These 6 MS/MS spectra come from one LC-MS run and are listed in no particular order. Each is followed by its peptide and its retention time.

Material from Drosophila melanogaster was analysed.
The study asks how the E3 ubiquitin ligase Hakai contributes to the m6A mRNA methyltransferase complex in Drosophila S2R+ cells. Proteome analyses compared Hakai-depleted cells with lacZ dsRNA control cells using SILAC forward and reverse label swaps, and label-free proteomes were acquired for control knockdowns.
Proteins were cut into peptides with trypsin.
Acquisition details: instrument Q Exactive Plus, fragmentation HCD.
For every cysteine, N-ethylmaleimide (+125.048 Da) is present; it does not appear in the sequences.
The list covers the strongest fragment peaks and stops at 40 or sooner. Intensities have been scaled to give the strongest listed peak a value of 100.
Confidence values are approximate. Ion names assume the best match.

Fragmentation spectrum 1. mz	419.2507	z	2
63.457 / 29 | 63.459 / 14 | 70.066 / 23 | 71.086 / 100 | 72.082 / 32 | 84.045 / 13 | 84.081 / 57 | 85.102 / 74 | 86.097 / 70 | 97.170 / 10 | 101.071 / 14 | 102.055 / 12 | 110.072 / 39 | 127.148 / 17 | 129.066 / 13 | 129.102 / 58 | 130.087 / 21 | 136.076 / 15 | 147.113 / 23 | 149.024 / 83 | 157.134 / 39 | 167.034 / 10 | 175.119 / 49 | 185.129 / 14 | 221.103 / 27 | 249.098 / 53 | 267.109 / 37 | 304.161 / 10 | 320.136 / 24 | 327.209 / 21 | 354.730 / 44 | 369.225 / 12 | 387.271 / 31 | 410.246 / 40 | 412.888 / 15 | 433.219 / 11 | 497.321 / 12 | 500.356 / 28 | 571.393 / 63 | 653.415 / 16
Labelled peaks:
175.119 y1 +R
387.271 y3 +LV
500.356 y4 +I
571.393 y5 +A
354.730 y6++ +H
267.109 b2 +EH
249.098 b2-H2O
320.136 b3-H2O
433.219 b4-H2O
102.055 a1
410.246 p-H2O++
157.134 internal AI-CO
185.129 internal AI
72.082 imm V
84.045 imm E-H2O
86.097 imm L/I
110.072 imm H
Proposed peptide: EHAILVR
Chance of being right: 99%
tR = 42.2 min

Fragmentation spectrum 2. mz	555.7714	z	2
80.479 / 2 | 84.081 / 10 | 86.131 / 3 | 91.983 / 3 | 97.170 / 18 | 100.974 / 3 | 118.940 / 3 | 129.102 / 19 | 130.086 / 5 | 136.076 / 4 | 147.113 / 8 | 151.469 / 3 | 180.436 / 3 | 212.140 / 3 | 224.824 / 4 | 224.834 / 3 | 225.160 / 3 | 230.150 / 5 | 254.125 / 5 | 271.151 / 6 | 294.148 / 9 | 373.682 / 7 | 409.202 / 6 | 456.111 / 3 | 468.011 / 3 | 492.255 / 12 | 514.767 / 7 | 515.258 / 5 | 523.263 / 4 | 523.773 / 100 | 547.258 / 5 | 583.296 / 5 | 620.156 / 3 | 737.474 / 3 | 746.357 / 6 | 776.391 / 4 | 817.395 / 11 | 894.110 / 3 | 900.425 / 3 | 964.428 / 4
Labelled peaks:
147.113 y1 +K
294.148 y2 +M[Oxidation]
271.151 b2 +NR
583.296 b5 +PTN
746.357 b6 +Y
373.682 b6++
817.395 b7 +A
409.202 b7++
964.428 b8 +M[Oxidation]
129.102 y1-H2O
130.086 y1-NH3
230.150 y2-CH4SO
776.391 y7-CH4SO
254.125 b2-NH3
523.773 p-CH4SO++
547.258 p-NH3++
84.081 imm K-NH3
136.076 imm Y
Proposed peptide: NRPTNYAM[Oxidation]K
Chance of being right: 99%
tR = 15.3 min

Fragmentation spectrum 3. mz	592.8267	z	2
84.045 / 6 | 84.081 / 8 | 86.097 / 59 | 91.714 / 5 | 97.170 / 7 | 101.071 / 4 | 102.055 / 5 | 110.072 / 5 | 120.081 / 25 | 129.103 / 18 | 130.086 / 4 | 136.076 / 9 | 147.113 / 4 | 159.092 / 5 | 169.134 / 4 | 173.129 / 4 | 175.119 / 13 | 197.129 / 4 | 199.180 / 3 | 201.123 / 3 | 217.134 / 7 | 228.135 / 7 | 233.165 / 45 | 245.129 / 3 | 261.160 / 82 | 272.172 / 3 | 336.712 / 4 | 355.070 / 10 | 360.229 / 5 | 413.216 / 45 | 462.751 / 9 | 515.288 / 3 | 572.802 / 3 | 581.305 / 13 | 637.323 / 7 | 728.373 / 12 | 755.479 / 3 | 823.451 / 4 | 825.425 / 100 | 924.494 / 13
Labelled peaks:
175.119 y1 +R
581.305 y5
728.373 y6 +F
825.425 y7 +P
413.216 y7++
924.494 y8 +V
462.751 y8++
261.160 b2 +LF
360.229 b3 +V
233.165 a2
169.134 internal VP-CO
197.129 internal VP
217.134 internal PF-CO
245.129 internal PF
86.097 imm L/I
120.081 imm F
136.076 imm Y
Proposed peptide: LFVPFGSYVR
Chance of being right: 99%
tR = 178.0 min

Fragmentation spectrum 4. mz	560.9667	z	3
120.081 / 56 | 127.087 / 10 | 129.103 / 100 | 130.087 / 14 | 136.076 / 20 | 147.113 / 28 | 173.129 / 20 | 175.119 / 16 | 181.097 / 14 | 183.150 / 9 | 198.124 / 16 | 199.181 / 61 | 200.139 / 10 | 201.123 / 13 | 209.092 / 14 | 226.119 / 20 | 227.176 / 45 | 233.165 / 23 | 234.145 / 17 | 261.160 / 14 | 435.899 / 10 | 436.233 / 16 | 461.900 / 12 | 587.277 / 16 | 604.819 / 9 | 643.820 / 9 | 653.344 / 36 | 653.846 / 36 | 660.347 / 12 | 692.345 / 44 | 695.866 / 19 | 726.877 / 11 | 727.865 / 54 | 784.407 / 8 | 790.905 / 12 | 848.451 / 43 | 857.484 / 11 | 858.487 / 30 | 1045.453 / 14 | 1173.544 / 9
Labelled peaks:
147.113 y1 +K
234.145 y2 +S
1045.453 y9
1173.544 y10 +K
587.277 y10++
643.820 y11++ +L
692.345 y12++ +P
461.900 y12+++
727.865 y13++ +A
784.407 y14++ +L
227.176 b2 +LL
129.103 y1-H2O
130.087 y1-NH3
660.347 y12-CH4SO++
695.866 y13-CH4SO++
199.181 a2
173.129 internal IS-CO
201.123 internal IS
233.165 internal FI-CO
261.160 internal FI
120.081 imm F
Proposed peptide: LLAPLKDDSM[Oxidation]SFISK
Chance of being right: 99%
tR = 127.6 min

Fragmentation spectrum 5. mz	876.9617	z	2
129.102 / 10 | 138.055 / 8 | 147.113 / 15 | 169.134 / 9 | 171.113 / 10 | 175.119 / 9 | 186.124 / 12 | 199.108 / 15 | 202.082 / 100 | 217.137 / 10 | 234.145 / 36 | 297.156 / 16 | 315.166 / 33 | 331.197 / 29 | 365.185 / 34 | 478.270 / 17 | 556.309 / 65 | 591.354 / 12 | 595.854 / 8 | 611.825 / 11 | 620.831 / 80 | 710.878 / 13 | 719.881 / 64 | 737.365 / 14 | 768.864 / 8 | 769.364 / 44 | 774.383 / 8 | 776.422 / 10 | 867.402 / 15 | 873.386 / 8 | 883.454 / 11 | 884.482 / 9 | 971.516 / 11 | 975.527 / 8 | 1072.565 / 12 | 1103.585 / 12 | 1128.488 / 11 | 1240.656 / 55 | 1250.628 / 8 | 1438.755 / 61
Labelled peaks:
147.113 y1 +K
234.145 y2 +S
331.197 y3 +P
556.309 y5 +PQ
884.482 y9
971.516 y10 +S
1072.565 y11 +T
1240.656 y13 +PA
620.831 y13++
1438.755 y15 +PT
719.881 y15++
776.422 y16++ +I
202.082 b2 +SN
315.166 b3 +I
129.102 y1-H2O
611.825 y13-H2O++
710.878 y15-H2O++
297.156 b3-H2O
171.113 internal GI
199.108 internal PT
Proposed peptide: SNIPTPATSGTGIPQPSK
Chance of being right: 99%
tR = 104.3 min

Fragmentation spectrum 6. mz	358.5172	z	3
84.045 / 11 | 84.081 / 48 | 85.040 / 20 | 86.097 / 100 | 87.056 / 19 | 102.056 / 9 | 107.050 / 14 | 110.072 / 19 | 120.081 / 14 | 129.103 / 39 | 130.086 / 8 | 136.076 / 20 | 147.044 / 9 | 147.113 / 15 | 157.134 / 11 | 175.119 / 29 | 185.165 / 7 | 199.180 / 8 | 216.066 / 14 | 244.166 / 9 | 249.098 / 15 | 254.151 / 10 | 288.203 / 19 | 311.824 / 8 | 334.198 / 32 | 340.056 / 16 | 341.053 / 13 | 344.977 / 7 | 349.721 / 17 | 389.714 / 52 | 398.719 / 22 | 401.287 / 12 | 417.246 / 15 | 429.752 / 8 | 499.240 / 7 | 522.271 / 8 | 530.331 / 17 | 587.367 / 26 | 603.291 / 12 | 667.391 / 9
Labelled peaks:
175.119 y1 +R
288.203 y2 +L
417.246 y3 +E
530.331 y4 +I
667.391 y5 +H
334.198 y5++
398.719 y6++ +E
389.714 y6-H2O++
87.056 a1
84.045 imm E-H2O
86.097 imm L/I
102.056 imm E
110.072 imm H
136.076 imm Y
Proposed peptide: NYEHIELR
Chance of being right: 99%
tR = 70.4 min